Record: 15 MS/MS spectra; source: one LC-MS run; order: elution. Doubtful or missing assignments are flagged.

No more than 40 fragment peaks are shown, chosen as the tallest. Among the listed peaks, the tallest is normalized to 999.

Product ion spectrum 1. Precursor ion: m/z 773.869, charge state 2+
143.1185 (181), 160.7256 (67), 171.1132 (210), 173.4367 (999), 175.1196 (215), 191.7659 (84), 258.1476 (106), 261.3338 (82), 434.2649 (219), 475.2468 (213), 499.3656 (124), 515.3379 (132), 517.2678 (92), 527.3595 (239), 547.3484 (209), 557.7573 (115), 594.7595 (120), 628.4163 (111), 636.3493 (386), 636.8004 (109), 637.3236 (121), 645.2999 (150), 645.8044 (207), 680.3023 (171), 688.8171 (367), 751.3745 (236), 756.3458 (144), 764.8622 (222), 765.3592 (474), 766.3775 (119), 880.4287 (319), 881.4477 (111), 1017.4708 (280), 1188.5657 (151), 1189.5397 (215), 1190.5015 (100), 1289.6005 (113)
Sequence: GLSTGNHEDKM[Dioxidation]GIR (confidence 85%); alternatively something else (confidence 15%)
Elemental formula: C61H103N21O24S
Theoretical neutral mass: 1545.7206 Da
Share of listed intensity explained: 52%
Cleavages seen: 8 of 13
Taxon: Fusobacterium nucleatum
Neutral mass: 1545.723 Da
Fragment annotation: {"a2": 143.1185, "b2": 171.1132, "y1": 175.1196, "b3": 258.1476, "y9-17^2": 557.7573, "y5": 636.3493, "y11^2": 645.2999, "y11^2 M+1": 645.8044, "y12-17^2": 680.3023, "y12^2": 688.8171, "y6": 751.3745, "parent-18^2": 764.8622, "parent-17^2": 765.3592, "y7": 880.4287, "y8": 1017.4708, "y10": 1188.5657, "y11": 1289.6005}

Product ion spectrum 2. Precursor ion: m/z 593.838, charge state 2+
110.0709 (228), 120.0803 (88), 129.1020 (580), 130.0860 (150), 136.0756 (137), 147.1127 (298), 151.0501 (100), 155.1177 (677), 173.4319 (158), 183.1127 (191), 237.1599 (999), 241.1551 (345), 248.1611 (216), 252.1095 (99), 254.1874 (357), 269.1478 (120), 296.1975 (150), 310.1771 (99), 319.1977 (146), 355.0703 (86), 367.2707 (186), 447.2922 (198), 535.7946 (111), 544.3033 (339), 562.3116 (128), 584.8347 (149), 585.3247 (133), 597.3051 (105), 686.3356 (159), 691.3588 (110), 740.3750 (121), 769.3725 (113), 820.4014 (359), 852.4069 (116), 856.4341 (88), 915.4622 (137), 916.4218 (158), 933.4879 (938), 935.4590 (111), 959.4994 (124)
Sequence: [Delta:H(2)C(2)]-VKIEEDKATK (confidence 70%); alternatively something else (confidence 30%)
Neutral mass: 1185.661 Da
Fragment annotation: {"y1-18": 129.1020, "y1-17": 130.0860, "y1": 147.1127, "b2-17": 237.1599, "y2": 248.1611, "b2": 254.1874, "y3": 319.1977, "b3": 367.2707, "y4": 447.2922, "y5-18": 544.3033, "y5": 562.3116, "parent-18^2": 584.8347, "parent-17^2": 585.3247, "y6": 691.3588, "b6": 740.3750, "y7": 820.4014, "y8-18": 915.4622, "y8": 933.4879}

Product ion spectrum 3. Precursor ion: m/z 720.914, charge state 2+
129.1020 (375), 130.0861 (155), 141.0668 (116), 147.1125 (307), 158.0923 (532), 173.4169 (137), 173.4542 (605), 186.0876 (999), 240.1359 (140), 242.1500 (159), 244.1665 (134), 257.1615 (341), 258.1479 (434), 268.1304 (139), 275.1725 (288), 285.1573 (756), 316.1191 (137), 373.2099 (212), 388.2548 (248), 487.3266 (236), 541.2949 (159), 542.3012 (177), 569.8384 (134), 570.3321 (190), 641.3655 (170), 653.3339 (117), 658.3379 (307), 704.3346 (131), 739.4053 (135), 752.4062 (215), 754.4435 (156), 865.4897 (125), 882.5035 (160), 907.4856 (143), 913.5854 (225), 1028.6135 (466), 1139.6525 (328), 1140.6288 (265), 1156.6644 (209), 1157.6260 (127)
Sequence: NAVQN[Deamidated]GKQIVIQK (confidence 99%)
Elemental formula: C62H109N19O20
Theoretical neutral mass: 1439.8096 Da
Share of listed intensity explained: 61%
Cleavages seen: 8 of 12
Taxon: Fusobacterium nucleatum
Neutral mass: 1439.813 Da
Fragment annotation: {"y1-18": 129.1020, "y1-17": 130.0861, "y1": 147.1125, "a2": 158.0923, "b2": 186.0876, "int(QI)": 242.1500, "a3": 257.1615, "y2-17": 258.1479, "b3-17": 268.1304, "y2": 275.1725, "b3": 285.1573, "y3": 388.2548, "y4": 487.3266, "y10-17^2": 570.3321, "y8": 913.5854, "y9": 1028.6135, "y10-17": 1139.6525, "y10": 1156.6644}

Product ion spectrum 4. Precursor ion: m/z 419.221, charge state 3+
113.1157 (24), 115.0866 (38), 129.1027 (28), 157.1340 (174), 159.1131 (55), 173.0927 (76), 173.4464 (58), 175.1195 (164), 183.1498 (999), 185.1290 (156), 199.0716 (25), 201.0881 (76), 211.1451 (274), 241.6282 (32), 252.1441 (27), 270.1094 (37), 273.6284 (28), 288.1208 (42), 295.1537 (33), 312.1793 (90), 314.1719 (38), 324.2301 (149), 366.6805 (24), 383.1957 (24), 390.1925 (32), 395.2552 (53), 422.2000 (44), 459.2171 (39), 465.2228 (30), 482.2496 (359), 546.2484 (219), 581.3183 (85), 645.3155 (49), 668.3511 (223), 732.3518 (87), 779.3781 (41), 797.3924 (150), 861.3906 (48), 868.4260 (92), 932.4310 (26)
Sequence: [Delta:H(2)C(2)]-AILAESVSM[Oxidation]HR (confidence 85%); alternatively something else (confidence 15%)
Theoretical neutral mass: 1254.6391 Da
Share of listed intensity explained: 90%
Cleavages seen: 9 of 10
Taxon: Fusobacterium nucleatum
Neutral mass: 1254.641 Da
Fragment annotation: {"int(LA-28)": 157.1340, "int(AE-28)": 173.0927, "y1": 175.1195, "a2": 183.1498, "int(LA)": 185.1290, "int(AE)": 201.0881, "b2": 211.1451, "y4-64^2": 241.6282, "int(AES-18)": 270.1094, "y4^2": 273.6284, "int(AES)": 288.1208, "y2-17": 295.1537, "y2": 312.1793, "int(LAE)": 314.1719, "b3": 324.2301, "y6^2": 366.6805, "y7-18^2": 422.2000, "y3": 459.2171, "y4-64": 482.2496, "y4": 546.2484, "y5-64": 581.3183, "y5": 645.3155, "y6-64": 668.3511, "y6": 732.3518, "y7-64": 797.3924, "y7": 861.3906, "y8-64": 868.4260, "y8": 932.4310}

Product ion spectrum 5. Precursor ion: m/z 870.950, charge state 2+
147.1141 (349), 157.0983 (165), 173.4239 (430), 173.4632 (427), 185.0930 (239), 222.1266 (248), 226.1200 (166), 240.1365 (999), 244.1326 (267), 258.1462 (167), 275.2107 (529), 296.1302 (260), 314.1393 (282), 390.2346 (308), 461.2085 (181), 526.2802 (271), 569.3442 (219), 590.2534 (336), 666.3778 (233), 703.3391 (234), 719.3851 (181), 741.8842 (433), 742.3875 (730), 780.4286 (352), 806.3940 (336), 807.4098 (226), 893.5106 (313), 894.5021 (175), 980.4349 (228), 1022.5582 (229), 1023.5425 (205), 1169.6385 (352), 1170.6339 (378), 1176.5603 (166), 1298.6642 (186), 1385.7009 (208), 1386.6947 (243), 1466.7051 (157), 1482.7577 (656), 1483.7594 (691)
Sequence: EKPSEFEINYIDKK picked at isotope +1 (confidence 99%)
Elemental formula: C79H122N18O26
Theoretical neutral mass: 1738.8778 Da
Share of listed intensity explained: 67%
Cleavages seen: 11 of 13
Taxon: Fusobacterium nucleatum
Neutral mass: 1739.885 Da (M+1 peak)
Fragment annotation: {"y1": 147.1141, "int(PS-28)": 157.0983, "int(PS)": 185.0930, "b2-18": 240.1365, "int(DK)": 244.1326, "b2": 258.1462, "y2": 275.2107, "y3": 390.2346, "int(PSEF)": 461.2085, "int(PSEFE)": 590.2534, "y5": 666.3778, "y12^2": 741.8842, "y12^2 M+1": 742.3875, "y6": 780.4286, "y7": 893.5106, "y8": 1022.5582, "y9": 1169.6385, "y9 M+1": 1170.6339, "y10": 1298.6642, "y11": 1385.7009, "y11 M+1": 1386.6947, "y12": 1482.7577, "y12 M+1": 1483.7594}

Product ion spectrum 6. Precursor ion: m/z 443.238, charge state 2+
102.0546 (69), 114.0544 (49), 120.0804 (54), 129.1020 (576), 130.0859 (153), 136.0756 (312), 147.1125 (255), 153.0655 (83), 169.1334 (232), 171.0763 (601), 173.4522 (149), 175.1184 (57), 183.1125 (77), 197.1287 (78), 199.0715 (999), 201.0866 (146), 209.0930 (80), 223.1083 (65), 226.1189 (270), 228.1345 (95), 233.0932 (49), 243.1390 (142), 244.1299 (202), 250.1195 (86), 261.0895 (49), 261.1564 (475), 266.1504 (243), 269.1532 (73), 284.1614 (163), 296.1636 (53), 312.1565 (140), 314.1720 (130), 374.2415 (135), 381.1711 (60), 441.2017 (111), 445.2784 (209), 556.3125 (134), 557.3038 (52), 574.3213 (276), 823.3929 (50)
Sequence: [Delta:H(2)C(2)]-DGLEALNK (confidence 90%)
Theoretical neutral mass: 884.4603 Da
Share of listed intensity explained: 69%
Cleavages seen: 6 of 7
Taxon: Fusobacterium nucleatum
Neutral mass: 884.461 Da
Fragment annotation: {"Imm-E": 102.0546, "a1": 114.0544, "y1-18": 129.1020, "y1-17": 130.0859, "y1": 147.1125, "a2": 171.0763, "b2": 199.0715, "int(EA)": 201.0866, "int(LN)": 228.1345, "y2-17": 244.1299, "y2": 261.1564, "a3": 284.1614, "int(LEA-18)": 296.1636, "b3": 312.1565, "int(LEA)": 314.1720, "y3": 374.2415, "b4": 441.2017, "y4": 445.2784, "y5-18": 556.3125, "y5": 574.3213}

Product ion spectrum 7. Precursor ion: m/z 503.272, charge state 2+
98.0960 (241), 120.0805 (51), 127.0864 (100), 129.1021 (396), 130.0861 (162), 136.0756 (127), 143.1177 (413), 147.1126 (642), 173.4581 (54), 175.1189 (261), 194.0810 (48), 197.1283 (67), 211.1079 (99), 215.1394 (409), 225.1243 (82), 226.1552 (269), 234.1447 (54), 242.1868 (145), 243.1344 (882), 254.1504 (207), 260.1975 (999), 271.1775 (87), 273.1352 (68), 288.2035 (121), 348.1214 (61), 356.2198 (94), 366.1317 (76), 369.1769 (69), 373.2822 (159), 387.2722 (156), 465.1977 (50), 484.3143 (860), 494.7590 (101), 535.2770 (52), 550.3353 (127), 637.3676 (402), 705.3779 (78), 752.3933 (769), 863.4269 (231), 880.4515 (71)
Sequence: [Delta:H(2)C(2)]-VQDSYVLR (confidence 90%)
Theoretical neutral mass: 1004.5291 Da
Share of listed intensity explained: 37%
Cleavages seen: 7 of 7
Taxon: Fusobacterium nucleatum
Neutral mass: 1004.529 Da
Fragment annotation: {"a1": 98.0960, "Imm-Y": 136.0756, "y1": 175.1189, "a2": 226.1552, "b2": 254.1504, "y2-17": 271.1775, "y2": 288.2035, "int(DSY-18)": 348.1214, "int(DSY)": 366.1317, "b3": 369.1769, "y3": 387.2722, "int(DSYV)": 465.1977, "parent-17^2": 494.7590, "y4": 550.3353, "y5": 637.3676, "y6": 752.3933, "y7-17": 863.4269, "y7": 880.4515}

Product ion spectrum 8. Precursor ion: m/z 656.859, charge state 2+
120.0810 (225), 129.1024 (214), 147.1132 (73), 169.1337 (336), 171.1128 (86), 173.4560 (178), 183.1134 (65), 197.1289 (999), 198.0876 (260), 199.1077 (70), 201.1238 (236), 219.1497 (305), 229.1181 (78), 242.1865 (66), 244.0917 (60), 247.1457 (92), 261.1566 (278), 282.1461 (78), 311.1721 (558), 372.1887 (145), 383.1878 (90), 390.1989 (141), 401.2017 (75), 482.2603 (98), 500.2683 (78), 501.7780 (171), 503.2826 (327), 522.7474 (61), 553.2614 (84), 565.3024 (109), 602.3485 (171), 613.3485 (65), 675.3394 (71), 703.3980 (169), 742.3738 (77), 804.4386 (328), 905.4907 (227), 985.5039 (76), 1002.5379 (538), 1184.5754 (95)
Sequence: [Delta:H(2)C(2)]-LGNPTTTVLENK (confidence 90%)
Theoretical neutral mass: 1311.7034 Da
Share of listed intensity explained: 72%
Cleavages seen: 10 of 11
Taxon: Fusobacterium nucleatum
Neutral mass: 1311.703 Da
Fragment annotation: {"y1-18": 129.1024, "y1": 147.1132, "a2": 169.1337, "int(PT-28)": 171.1128, "int(TV-18)": 183.1134, "b2": 197.1289, "int(PT)": 199.1077, "int(TV)": 201.1238, "int(EN)": 244.0917, "y2": 261.1566, "b3": 311.1721, "y3-18": 372.1887, "y3": 390.1989, "int(PTTT)": 401.2017, "int(PTTTV)": 500.2683, "y9^2": 501.7780, "y4": 503.2826, "y5": 602.3485, "y6": 703.3980, "y7": 804.4386, "y8": 905.4907, "y9": 1002.5379}

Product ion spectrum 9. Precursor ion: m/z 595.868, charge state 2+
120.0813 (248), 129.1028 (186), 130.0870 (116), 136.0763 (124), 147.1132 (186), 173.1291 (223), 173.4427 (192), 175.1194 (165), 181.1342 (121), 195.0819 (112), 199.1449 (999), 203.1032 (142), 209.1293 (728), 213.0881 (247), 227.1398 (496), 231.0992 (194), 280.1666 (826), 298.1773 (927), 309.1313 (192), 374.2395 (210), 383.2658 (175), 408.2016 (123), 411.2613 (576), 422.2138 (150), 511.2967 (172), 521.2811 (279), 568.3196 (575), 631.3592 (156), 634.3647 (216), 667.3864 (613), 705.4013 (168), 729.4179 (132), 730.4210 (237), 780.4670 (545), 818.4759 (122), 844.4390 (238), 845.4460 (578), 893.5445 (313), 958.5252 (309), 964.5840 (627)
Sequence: [Delta:H(2)C(2)]-VTALLVGHNIK (confidence 85%); alternatively something else (confidence 15%)
Theoretical neutral mass: 1189.7183 Da
Share of listed intensity explained: 68%
Cleavages seen: 8 of 10
Taxon: Fusobacterium nucleatum
Neutral mass: 1189.721 Da
Fragment annotation: {"y1-18": 129.1028, "y1-17": 130.0870, "y1": 147.1132, "a2": 199.1449, "b2-18": 209.1293, "b2": 227.1398, "b3-18": 280.1666, "b3": 298.1773, "int(GHN)": 309.1313, "y3": 374.2395, "a4": 383.2658, "int(VGHN)": 408.2016, "b4": 411.2613, "int(GHNI)": 422.2138, "y4": 511.2967, "y5": 568.3196, "y6": 667.3864, "y7": 780.4670, "y8": 893.5445, "y9": 964.5840}

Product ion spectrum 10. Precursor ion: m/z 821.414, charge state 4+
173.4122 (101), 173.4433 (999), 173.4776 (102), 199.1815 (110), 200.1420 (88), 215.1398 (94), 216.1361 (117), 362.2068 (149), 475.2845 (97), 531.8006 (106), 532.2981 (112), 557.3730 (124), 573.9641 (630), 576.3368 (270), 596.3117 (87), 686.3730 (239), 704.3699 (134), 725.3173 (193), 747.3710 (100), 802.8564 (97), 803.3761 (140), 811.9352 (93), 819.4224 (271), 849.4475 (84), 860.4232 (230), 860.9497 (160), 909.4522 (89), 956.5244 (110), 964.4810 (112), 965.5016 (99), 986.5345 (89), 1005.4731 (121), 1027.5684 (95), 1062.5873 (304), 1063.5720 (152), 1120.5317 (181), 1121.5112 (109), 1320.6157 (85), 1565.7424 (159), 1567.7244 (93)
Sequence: SKLEEVYDNQNIIFKEVLDGEN[Deamidated]QTLNTK (confidence 75%); alternatively SKLEEVYDNQNIIFKEVLDGENQ[Deamidated]TLNTK (confidence 15%)
Positional isomers that this scan does not fully resolve.
Taxon: Fusobacterium nucleatum
Neutral mass: 3281.627 Da
Fragment annotation, taking the likeliest candidate: {"b2": 216.1361, "y3": 362.2068, "y4": 475.2845, "y5": 576.3368, "b6": 686.3730, "y7": 819.4224, "b7": 849.4475, "b22^3": 860.4232, "b8": 964.4810, "y9": 1005.4731, "y10": 1120.5317, "b11": 1320.6157}

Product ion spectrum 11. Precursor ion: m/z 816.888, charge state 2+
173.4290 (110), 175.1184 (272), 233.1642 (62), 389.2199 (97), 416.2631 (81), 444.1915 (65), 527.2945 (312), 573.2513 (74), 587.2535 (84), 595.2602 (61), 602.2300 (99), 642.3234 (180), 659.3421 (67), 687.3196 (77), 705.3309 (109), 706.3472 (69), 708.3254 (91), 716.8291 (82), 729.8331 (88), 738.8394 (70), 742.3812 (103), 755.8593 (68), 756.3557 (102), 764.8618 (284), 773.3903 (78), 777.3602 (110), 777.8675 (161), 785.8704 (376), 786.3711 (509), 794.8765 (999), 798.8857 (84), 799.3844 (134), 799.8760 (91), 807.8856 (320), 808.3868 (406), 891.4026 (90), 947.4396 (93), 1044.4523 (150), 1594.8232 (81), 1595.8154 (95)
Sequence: IFQIFEGTNEIQR plus a calcium ion in place of two protons (+37.947 Da), site not determined (confidence 30%); alternatively something else (confidence 70%)
Neutral mass: 1631.761 Da
Fragment annotation: {"y1": 175.1184, "a2": 233.1642, "b3": 389.2199, "y3": 416.2631, "y4-18": 527.2945, "y5-17": 642.3234, "y5": 659.3421, "y6-18": 742.3812, "parent-18^2": 807.8856, "parent-17^2": 808.3868}

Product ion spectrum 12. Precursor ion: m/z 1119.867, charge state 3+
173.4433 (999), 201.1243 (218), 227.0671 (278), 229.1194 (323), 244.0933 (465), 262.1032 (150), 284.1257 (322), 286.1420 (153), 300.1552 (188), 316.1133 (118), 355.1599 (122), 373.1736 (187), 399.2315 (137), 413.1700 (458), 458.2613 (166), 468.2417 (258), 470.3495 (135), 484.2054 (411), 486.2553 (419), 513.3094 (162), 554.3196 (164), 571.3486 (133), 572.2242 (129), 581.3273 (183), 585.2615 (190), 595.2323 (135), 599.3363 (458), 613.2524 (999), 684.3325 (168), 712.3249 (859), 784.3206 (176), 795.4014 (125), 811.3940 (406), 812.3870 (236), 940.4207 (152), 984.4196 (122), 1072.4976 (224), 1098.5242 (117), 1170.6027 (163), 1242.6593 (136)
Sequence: LSDGLILTEGGNPNSSGEETLSIPADEAEVVEN picked at isotope +1 (confidence 50%); alternatively LSDGLILTEGGNPN[Deamidated]SSGEETLSIPADEAEVVEN (confidence 10%); alternatively something else (confidence 40%)
A deamidated peptide is hard to tell from a heavier isotope of the unmodified one.
Neutral mass: 3356.579 Da (M+1 peak)
Fragment annotation, taking the likeliest candidate: {"b2": 201.1243, "y2-18": 244.0933, "y2": 262.1032, "int(PAD)": 284.1257, "int(DGL)": 286.1420, "int(AEV)": 300.1552, "int(GEE)": 316.1133, "b4-18": 355.1599, "b4": 373.1736, "int(PADE)": 413.1700, "a5": 458.2613, "b5-18": 468.2417, "int(PADEA)": 484.2054, "b5": 486.2553, "a6": 571.3486, "b6-18": 581.3273, "b6": 599.3363, "int(PADEAE)": 613.2524, "y10": 1072.4976, "b12": 1170.6027}

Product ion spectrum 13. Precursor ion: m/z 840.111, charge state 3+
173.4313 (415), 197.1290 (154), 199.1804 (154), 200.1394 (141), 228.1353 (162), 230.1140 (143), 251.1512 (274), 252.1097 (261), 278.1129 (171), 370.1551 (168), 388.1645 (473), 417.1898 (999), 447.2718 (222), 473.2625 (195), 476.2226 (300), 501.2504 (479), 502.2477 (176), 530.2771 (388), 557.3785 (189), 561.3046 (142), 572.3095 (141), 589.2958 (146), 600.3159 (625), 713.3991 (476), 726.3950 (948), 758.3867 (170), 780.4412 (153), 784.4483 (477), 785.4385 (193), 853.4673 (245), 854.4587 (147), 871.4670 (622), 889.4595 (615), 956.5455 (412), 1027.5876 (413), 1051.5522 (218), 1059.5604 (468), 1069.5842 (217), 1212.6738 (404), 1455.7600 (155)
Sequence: YSHIVIASPTYNLGIYPVIHNF (confidence 50%); alternatively YSHLVIASPTYNLGIYPVIHNF (confidence 50%)
Leucine and isoleucine cannot be told apart here.
Neutral mass: 2517.311 Da
Fragment annotation, taking the likeliest candidate: {"int(PV)": 197.1290, "int(NL-28)": 200.1394, "int(NL)": 228.1353, "int(HI)": 251.1512, "int(HN)": 252.1097, "int(YN)": 278.1129, "b3-18": 370.1551, "b3": 388.1645, "y3": 417.1898, "int(PVIH)": 447.2718, "b4": 501.2504, "y4": 530.2771, "int(PTYNL)": 589.2958, "b5": 600.3159, "b6": 713.3991, "y6": 726.3950, "b7": 784.4483, "b8-18": 853.4673, "b8": 871.4670, "y7": 889.4595, "b19^2": 1051.5522, "y9": 1059.5604, "b10": 1069.5842}

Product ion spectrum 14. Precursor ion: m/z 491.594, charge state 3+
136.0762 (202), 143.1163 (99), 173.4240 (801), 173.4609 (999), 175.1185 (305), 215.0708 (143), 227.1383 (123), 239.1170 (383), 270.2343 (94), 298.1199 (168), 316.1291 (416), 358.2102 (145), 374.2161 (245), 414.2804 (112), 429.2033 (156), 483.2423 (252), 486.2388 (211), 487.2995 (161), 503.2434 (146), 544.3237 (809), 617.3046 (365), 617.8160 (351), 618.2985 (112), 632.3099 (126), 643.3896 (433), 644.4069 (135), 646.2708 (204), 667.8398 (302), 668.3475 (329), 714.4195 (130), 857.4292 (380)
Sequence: [Acetyl]-SWIGC[Carbamidomethyl]IAVGIAQR (confidence 90%)
Elemental formula: C65H105N19O18S
Theoretical neutral mass: 1471.7606 Da
Share of listed intensity explained: 35%
Cleavages seen: 9 of 12
Taxon: Fusobacterium nucleatum
Neutral mass: 1471.760 Da
Fragment annotation: {"y1": 175.1185, "b2-18": 298.1199, "b2": 316.1291, "y3": 374.2161, "b4": 486.2388, "y4": 487.2995, "y5": 544.3237, "y6": 643.3896, "b5": 646.2708, "y7": 714.4195}

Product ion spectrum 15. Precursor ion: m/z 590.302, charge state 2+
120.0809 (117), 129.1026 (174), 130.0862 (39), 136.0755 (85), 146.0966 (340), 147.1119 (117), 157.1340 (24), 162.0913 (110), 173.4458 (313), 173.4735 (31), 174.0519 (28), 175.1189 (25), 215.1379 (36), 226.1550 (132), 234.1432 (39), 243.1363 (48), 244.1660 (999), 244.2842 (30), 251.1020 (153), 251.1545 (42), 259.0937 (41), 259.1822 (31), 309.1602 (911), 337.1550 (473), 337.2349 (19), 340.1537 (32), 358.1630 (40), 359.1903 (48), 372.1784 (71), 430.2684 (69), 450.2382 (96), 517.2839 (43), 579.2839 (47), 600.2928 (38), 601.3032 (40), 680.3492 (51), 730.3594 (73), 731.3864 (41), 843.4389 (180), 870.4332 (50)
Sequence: [Delta:H(2)C(2)]-YFIEEIDPK (confidence 85%); alternatively something else (confidence 15%)
Theoretical neutral mass: 1178.5859 Da
Share of listed intensity explained: 71%
Cleavages seen: 6 of 8
Taxon: Fusobacterium nucleatum
Neutral mass: 1178.589 Da
Fragment annotation: {"Imm-F": 120.0809, "y1-18": 129.1026, "y1-17": 130.0862, "Imm-Y": 136.0755, "y1": 147.1119, "a1": 162.0913, "y2-18": 226.1550, "y2": 244.1660, "int(EE)": 259.0937, "a2": 309.1602, "b2": 337.1550, "int(EID)": 358.1630, "y3": 359.1903, "int(IEE)": 372.1784, "b3": 450.2382, "b4": 579.2839, "y6": 730.3594, "y7": 843.4389}

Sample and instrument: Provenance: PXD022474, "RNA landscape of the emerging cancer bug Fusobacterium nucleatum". Sample organism: Fusobacterium nucleatum subsp. nucleatum ATCC 23726. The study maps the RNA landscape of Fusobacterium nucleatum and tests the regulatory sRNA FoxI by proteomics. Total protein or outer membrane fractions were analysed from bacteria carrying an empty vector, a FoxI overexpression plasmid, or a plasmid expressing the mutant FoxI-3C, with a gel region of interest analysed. Sample conditions: strain: ATCC 23726. Digestion protease: trypsin. The instrument in this experiment was Orbitrap Fusion; ions were fragmented by HCD.